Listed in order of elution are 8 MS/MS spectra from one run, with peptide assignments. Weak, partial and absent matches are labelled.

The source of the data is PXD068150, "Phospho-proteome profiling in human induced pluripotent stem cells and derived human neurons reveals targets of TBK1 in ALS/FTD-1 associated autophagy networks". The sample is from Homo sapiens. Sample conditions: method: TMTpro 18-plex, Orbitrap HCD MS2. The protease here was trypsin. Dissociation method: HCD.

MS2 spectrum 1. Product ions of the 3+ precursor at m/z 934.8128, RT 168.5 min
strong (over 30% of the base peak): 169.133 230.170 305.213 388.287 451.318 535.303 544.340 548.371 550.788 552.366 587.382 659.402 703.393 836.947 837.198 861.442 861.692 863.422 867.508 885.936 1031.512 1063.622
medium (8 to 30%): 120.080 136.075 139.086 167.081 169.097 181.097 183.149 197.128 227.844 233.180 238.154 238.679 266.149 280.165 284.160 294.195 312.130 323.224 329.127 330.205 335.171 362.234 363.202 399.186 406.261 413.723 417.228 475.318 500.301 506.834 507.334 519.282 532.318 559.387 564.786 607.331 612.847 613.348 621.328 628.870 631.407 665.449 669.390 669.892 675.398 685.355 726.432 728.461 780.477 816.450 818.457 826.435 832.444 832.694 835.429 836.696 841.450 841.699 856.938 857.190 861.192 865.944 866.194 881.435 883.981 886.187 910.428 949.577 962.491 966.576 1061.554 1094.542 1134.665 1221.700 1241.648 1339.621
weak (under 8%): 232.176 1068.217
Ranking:
- [TMTpro]-TEPAC[Carbamidomethyl]VS[Phospho]PIQNSAPVSDLTK[TMTpro] (prob. 99%)
Mods: a TMTpro tag on the N-terminus, carbamidomethylation on C5, phosphorylation on S7 and a TMTpro tag on K20
Share of listed intensity explained: 32%
Species: Homo sapiens
Observed mass: 2801.417 Da
Order not shown by the fragments: P3-A4, S7-I9, Q10-N11
Matched peaks: 451.318 y1, 552.366 y2, 665.449 y3, 780.477 y4, 867.508 y5, 966.576 y6, 1063.622 y7, 532.318 y7(2+), 1134.665 y8, 1221.700 y9, 406.261 b1, 535.303 b2, 703.393 b4, 863.422 b5, 962.491 b6, 1339.621 b9, 1031.512 b7-H3PO4, 1241.648 b9-H3PO4, 675.398 a4, 835.429 a5, 266.149 internal PVS-H2O, 284.160 internal PVS, 329.127 internal PAC[Carbamidomethyl], 399.186 internal PVSD, 305.213 whole tag

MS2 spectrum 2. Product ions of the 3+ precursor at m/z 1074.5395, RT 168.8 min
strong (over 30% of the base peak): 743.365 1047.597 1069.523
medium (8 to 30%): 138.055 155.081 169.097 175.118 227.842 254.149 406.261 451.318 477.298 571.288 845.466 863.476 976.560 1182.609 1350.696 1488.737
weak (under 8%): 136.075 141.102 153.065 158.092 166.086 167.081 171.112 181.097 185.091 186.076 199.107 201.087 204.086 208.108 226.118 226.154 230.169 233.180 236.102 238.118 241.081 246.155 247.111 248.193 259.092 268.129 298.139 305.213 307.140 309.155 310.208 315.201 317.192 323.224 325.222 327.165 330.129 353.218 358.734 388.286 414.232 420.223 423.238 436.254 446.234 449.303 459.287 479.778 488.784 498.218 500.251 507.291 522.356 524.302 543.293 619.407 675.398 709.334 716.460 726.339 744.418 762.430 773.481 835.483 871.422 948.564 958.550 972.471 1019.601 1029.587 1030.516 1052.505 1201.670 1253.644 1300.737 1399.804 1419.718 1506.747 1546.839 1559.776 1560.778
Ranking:
- [TMTpro]-TAPTSTIAPGVVM[Oxidation]ASS[Phospho]PALPTQPAEEAAR (prob. 90%)
- [TMTpro]-TAPTSTIAPGVVM[Oxidation]AS[Phospho]SPALPTQPAEEAAR (prob. 10%)
Too few site-determining ions to place the modification firmly.
Mods: a TMTpro tag on the N-terminus, oxidation on M13 and phosphorylation on S16
Share of listed intensity explained: 74%
Species: Homo sapiens
Observed mass: 3220.597 Da
Order not shown by the fragments: P3-T4, P9-G10, A14-S16, P23-E25
Matched peaks, assuming the first: 175.118 y1, 246.155 y2, 317.192 y3, 446.234 y4, 743.365 y7, 871.422 y8, 972.471 y9, 1069.523 y10, 1182.609 y11, 1253.644 y12, 1350.696 y13, 406.261 b1, 477.298 b2, 675.398 b4, 762.430 b5, 863.476 b6, 976.560 b7, 1047.597 b8, 1201.670 b10, 1300.737 b11, 1399.804 b12, 1546.839 b13, 158.092 y1-NH3, 726.339 y7-NH3, 1052.505 y10-NH3, 1419.718 y14-H3PO4, 1506.747 y15-H3PO4, 459.287 b2-H2O, 744.418 b5-H2O, 845.466 b6-H2O, 958.550 b7-H2O, 1029.587 b8-H2O, 449.303 a2, 835.483 a6, 948.564 a7, 1019.601 a8, 141.102 internal AP-CO, 155.081 internal PG, 169.097 internal AP, 171.112 internal PT-CO, 181.097 internal PT-H2O, 199.107 internal PT, 201.087 internal AE, 226.118 internal QP, 241.081 internal EE-H2O, 247.111 internal VM[Oxidation], 254.149 internal PGV, 259.092 internal EE, 298.139 internal PAE, 309.155 internal PTQ-H2O, 327.165 internal PTQ, 330.129 internal AEE, 353.218 internal PGVV, 498.218 internal PAEEA, 500.251 internal PGVVM[Oxidation], 571.288 internal PGVVM[Oxidation]A, 305.213 whole tag

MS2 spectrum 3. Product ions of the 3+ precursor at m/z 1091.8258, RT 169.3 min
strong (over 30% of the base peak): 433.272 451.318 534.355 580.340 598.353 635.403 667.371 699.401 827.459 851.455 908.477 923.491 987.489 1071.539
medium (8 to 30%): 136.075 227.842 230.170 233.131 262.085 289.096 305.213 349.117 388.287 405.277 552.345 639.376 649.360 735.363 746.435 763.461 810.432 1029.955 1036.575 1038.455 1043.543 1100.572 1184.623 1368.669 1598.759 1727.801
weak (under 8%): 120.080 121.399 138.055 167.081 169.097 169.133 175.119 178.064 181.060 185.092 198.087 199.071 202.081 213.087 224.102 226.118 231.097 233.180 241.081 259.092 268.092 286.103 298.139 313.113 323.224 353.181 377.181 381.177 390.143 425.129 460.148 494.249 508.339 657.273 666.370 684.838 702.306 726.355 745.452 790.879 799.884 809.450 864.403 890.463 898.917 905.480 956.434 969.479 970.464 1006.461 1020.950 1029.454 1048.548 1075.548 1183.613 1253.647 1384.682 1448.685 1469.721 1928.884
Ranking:
- [TMTpro]-QFSPSGYLS[Phospho]DTEESNM[Oxidation]IC[Carbamidomethyl]QTM[Oxidation]K[TMTpro] (prob. 95%)
Mods: a TMTpro tag on the N-terminus, phosphorylation on S9, oxidation on M16, carbamidomethylation on C18, oxidation on M21 and a TMTpro tag on K22
Share of listed intensity explained: 76%
Species: Homo sapiens
Observed mass: 3272.456 Da
Order not shown by the fragments: P4-S5, S9-E13, S14-M16
Matched peaks: 451.318 y1, 598.353 y2, 699.401 y3, 827.459 y4, 987.489 y5, 494.249 y5(2+), 1100.572 y6, 1448.685 y9, 433.272 b1, 580.340 b2, 667.371 b3, 851.455 b5, 908.477 b6, 1071.539 b7, 1184.623 b8, 534.355 y2-CH4SO, 635.403 y3-CH4SO, 763.461 y4-CH4SO, 809.450 y4-H2O, 810.432 y4-NH3, 923.491 y5-CH4SO, 969.479 y5-H2O, 970.464 y5-NH3, 1036.575 y6-CH4SO, 1183.613 y7-CH4SO, 1384.682 y9-CH4SO, 649.360 b3-H2O, 890.463 b6-H2O, 1253.647 b9-H3PO4, 1368.669 b10-H3PO4, 1469.721 b11-H3PO4, 1598.759 b12-H3PO4, 1727.801 b13-H3PO4, 1928.884 b15-H3PO4, 405.277 a1, 552.345 a2, 639.376 a3, 1043.543 a7, 167.081 internal SP-H2O, 185.092 internal SP, 202.081 internal SN, 213.087 internal TE-H2O, 231.097 internal TE, 241.081 internal EE-H2O, 259.092 internal EE, 262.085 internal NM[Oxidation], 289.096 internal C[Carbamidomethyl]Q, 349.117 internal SNM[Oxidation], 390.143 internal C[Carbamidomethyl]QT, 120.080 imm(F), 136.075 imm(Y), 305.213 whole tag

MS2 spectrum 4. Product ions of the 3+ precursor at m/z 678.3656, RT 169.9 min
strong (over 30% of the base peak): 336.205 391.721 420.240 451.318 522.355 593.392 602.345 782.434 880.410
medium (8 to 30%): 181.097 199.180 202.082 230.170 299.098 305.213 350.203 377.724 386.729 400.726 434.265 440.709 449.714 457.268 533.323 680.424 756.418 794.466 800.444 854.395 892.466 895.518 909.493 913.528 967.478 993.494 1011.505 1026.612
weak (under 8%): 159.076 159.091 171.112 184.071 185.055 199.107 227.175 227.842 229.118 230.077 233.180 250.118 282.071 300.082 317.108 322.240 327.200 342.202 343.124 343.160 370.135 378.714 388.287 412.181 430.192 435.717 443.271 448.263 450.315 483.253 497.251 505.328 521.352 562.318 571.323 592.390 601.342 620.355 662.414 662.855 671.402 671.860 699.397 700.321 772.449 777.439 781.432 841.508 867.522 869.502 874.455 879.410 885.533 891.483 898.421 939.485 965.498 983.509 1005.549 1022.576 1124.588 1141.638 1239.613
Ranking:
- [TMTpro]-DLS[Phospho]PTLIDNSAAK[TMTpro] (prob. 99%)
Mods: a TMTpro tag on the N-terminus, phosphorylation on S3 and a TMTpro tag on K13
Share of listed intensity explained: 61%
Species: Homo sapiens
Observed mass: 2032.075 Da
Order not shown by the fragments: P4-T5
Matched peaks: 451.318 y1, 522.355 y2, 593.392 y3, 680.424 y4, 794.466 y5, 909.493 y6, 1022.576 y7, 420.240 b1, 533.323 b2, 700.321 b3, 898.421 b5, 1011.505 b6, 1124.588 b7, 1239.613 b8, 662.414 y4-H2O, 777.439 y5-NH3, 891.483 y6-H2O, 892.466 y6-NH3, 1005.549 y7-NH3, 602.345 b3-H3PO4, 699.397 b4-H3PO4, 800.444 b5-H3PO4, 880.410 b5-H2O, 913.528 b6-H3PO4, 993.494 b6-H2O, 1026.612 b7-H3PO4, 1141.638 b8-H3PO4, 505.328 a2, 983.509 a6, 159.076 internal SA, 171.112 internal PT-CO, 181.097 internal PT-H2O, 184.071 internal NS-H2O, 199.107 internal PT, 199.180 internal LI-CO, 202.082 internal NS, 227.175 internal LI, 229.118 internal ID, 230.077 internal DN, 299.098 internal DNS-H2O, 317.108 internal DNS, 342.202 internal LID, 343.160 internal IDN, 430.192 internal IDNS, 305.213 whole tag

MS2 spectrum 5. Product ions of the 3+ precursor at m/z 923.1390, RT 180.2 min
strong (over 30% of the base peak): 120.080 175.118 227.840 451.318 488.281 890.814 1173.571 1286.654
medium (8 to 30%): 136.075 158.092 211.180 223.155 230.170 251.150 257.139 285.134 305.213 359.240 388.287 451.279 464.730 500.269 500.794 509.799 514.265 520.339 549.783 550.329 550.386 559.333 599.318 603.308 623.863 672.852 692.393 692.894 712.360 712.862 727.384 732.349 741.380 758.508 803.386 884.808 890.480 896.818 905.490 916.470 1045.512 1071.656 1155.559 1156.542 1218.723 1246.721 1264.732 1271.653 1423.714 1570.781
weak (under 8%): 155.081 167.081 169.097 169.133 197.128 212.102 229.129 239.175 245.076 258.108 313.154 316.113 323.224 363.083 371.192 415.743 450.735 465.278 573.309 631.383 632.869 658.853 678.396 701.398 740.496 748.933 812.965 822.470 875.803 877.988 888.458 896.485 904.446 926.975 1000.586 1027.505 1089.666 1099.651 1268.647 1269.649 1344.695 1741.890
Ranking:
- [TMTpro]-RTS[Phospho]AQVAVFHLQEIAEDELAR (prob. 65%)
- [TMTpro]-RT[Phospho]SAQVAVFHLQEIAEDELAR (prob. 35%)
Too few site-determining ions to place the modification firmly.
Species: Homo sapiens
Observed mass: 2766.395 Da
Matched peaks, assuming the first: 175.118 y1, 359.240 y3, 488.281 y4, 603.308 y5, 732.349 y6, 803.386 y7, 916.470 y8, 1045.512 y9, 1173.571 y10, 1286.654 y11, 1423.714 y12, 712.360 y12(2+), 1570.781 y13, 464.730 b5(2+), 514.265 b6(2+), 549.783 b7(2+), 599.318 b8(2+), 1344.695 b9, 672.852 b9(2+), 741.380 b10(2+), 158.092 y1-NH3, 229.129 y2-NH3, 1027.505 y9-H2O, 1155.559 y10-H2O, 1156.542 y10-NH3, 1268.647 y11-H2O, 631.383 b3-H3PO4, 415.743 b5-H3PO4(2+), 465.278 b6-H3PO4(2+), 1000.586 b7-H3PO4, 500.794 b7-H3PO4(2+), 1099.651 b8-H3PO4, 550.329 b8-H3PO4(2+), 1246.721 b9-H3PO4, 623.863 b9-H3PO4(2+), 692.393 b10-H3PO4(2+), 748.933 b11-H3PO4(2+), 812.965 b12-H3PO4(2+), 890.480 p-H3PO4(3+), 223.155 internal HL-CO, 245.076 internal ED, 251.150 internal HL, 257.139 internal FH-CO, 258.108 internal QE, 285.134 internal FH, 316.113 internal AED, 371.192 internal LQE, 120.080 imm(F), 305.213 whole tag, 692.894 b10-H3PO4(2+)+i, 712.862 y12(2+)+i, 1269.649 y11-H2O+i

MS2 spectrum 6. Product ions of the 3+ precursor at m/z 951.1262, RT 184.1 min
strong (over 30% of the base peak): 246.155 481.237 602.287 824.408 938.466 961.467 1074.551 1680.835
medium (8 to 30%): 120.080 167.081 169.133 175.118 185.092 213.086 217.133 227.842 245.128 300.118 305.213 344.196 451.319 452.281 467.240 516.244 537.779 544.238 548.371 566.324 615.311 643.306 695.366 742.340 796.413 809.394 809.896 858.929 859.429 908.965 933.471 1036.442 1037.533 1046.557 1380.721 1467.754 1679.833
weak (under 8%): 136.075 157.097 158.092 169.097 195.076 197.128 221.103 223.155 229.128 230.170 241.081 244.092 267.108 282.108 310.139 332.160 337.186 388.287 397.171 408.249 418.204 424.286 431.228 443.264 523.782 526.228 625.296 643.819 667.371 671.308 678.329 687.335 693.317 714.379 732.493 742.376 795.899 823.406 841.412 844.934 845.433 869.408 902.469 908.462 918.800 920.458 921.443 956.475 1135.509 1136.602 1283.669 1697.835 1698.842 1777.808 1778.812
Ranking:
- [TMTpro]-FNEEHIPDSPFVVPVAS[Phospho]PSGDAR (prob. 99%)
Mods: a TMTpro tag on the N-terminus and phosphorylation on S17
Share of listed intensity explained: 84%
Species: Homo sapiens
Observed mass: 2850.357 Da
Order not shown by the fragments: P7-D8, P10-F11, P14-S17, P18-S19, G20-D21
Matched peaks: 175.118 y1, 246.155 y2, 418.204 y4, 602.287 y6, 1036.442 y10, 1135.509 y11, 1777.808 y17, 452.281 b1, 566.324 b2, 695.366 b3, 824.408 b4, 961.467 b5, 481.237 b5(2+), 1074.551 b6, 537.779 b6(2+), 643.819 b8(2+), 687.335 b9(2+), 809.394 b11(2+), 858.929 b12(2+), 908.462 b13(2+), 158.092 y1-NH3, 229.128 y2-NH3, 671.308 y7-H3PO4, 742.340 y8-H3PO4, 841.412 y9-H3PO4, 938.466 y10-H3PO4, 1037.533 y11-H3PO4, 1136.602 y12-H3PO4, 1283.669 y13-H3PO4, 1380.721 y14-H3PO4, 1467.754 y15-H3PO4, 1679.833 y17-H3PO4, 1698.842 b12-H2O, 424.286 a1, 667.371 a3, 796.413 a4, 933.471 a5, 1046.557 a6, 157.097 internal SP-CO, 167.081 internal SP-H2O, 169.133 internal VP-CO, 185.092 internal SP, 197.128 internal VP, 213.086 internal PD, 217.133 internal PF-CO, 244.092 internal NE, 245.128 internal PF, 267.108 internal EH, 282.108 internal PDS-H2O, 300.118 internal PDS, 332.160 internal SPF, 344.196 internal PFV, 397.171 internal PDSP, 431.228 internal SPFV, 443.264 internal PFVV, 544.238 internal PDSPF, 643.306 internal PDSPFV, 120.080 imm(F), 305.213 whole tag, 809.896 b11(2+)+i, 859.429 b12(2+)+i, 908.965 b13(2+)+i, 1680.835 y17-H3PO4+i, 1778.812 y17+i

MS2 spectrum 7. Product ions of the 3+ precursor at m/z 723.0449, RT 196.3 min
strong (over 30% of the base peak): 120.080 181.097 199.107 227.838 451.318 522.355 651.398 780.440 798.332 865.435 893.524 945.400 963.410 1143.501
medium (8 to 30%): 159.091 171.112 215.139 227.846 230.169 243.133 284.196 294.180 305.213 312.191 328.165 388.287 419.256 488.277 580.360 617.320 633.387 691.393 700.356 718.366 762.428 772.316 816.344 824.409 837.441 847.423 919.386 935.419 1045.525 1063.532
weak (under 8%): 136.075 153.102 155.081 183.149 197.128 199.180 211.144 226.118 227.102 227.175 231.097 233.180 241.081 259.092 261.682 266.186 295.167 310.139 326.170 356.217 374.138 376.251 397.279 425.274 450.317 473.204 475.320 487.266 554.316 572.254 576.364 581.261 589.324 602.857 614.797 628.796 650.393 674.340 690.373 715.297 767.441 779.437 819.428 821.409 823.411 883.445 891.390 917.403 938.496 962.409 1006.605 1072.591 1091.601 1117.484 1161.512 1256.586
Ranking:
- [TMTpro]-NS[Phospho]ETFPTILEEAK[TMTpro] (prob. 99%)
Mods: a TMTpro tag on the N-terminus, phosphorylation on S2 and a TMTpro tag on K13
Share of listed intensity explained: 69%
Species: Homo sapiens
Observed mass: 2166.113 Da
Order not shown by the fragments: S2-E3, P6-T7
Matched peaks: 451.318 y1, 522.355 y2, 261.682 y2(2+), 651.398 y3, 780.440 y4, 893.524 y5, 1006.605 y6, 602.857 y8(2+), 419.256 b1, 715.297 b3, 816.344 b4, 963.410 b5, 1161.512 b7, 633.387 y3-H2O, 762.428 y4-H2O, 488.277 b2-H3PO4, 617.320 b3-H3PO4, 718.366 b4-H3PO4, 798.332 b4-H2O, 865.435 b5-H3PO4, 945.400 b5-H2O, 1063.532 b7-H3PO4, 1143.501 b7-H2O, 1256.586 b8-H2O, 935.419 a5, 171.112 internal PT-CO, 181.097 internal PT-H2O, 197.128 internal TI-H2O, 199.107 internal PT, 199.180 internal IL-CO, 215.139 internal TI, 227.175 internal IL, 231.097 internal ET, 241.081 internal EE-H2O, 243.133 internal LE, 259.092 internal EE, 294.180 internal PTI-H2O, 312.191 internal PTI, 356.217 internal ILE, 425.274 internal PTIL, 554.316 internal PTILE, 120.080 imm(F), 305.213 whole tag

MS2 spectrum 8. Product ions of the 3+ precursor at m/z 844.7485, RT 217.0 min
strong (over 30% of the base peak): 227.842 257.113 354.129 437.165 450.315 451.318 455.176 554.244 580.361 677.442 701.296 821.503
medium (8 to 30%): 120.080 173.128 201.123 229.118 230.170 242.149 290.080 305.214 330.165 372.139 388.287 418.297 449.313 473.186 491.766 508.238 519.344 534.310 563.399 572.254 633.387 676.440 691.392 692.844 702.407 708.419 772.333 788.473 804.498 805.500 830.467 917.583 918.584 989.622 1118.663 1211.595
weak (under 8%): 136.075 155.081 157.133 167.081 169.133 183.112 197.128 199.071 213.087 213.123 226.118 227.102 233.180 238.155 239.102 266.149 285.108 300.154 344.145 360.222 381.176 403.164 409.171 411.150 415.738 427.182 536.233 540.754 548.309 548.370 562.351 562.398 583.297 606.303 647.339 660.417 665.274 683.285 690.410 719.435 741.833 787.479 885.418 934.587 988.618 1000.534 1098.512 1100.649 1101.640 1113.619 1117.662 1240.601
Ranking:
- [TMTpro]-LTNS[Phospho]QTS[Phospho]LC[Carbamidomethyl]EILQEK[TMTpro] (prob. 55%)
- [TMTpro]-LTNS[Phospho]QT[Phospho]SLC[Carbamidomethyl]EILQEK[TMTpro] (prob. 35%)
Too few site-determining ions to place the modification firmly.
Species: Homo sapiens
Observed mass: 2531.224 Da
Matched peaks, assuming the first: 451.318 y1, 580.361 y2, 708.419 y3, 821.503 y4, 934.587 y5, 418.297 b1, 519.344 b2, 633.387 b3, 562.351 y2-H2O, 690.410 y3-H2O, 691.392 y3-NH3, 702.407 b4-H3PO4, 830.467 b5-H3PO4, 1098.512 b7-H3PO4, 1211.595 b8-H3PO4, 305.214 whole tag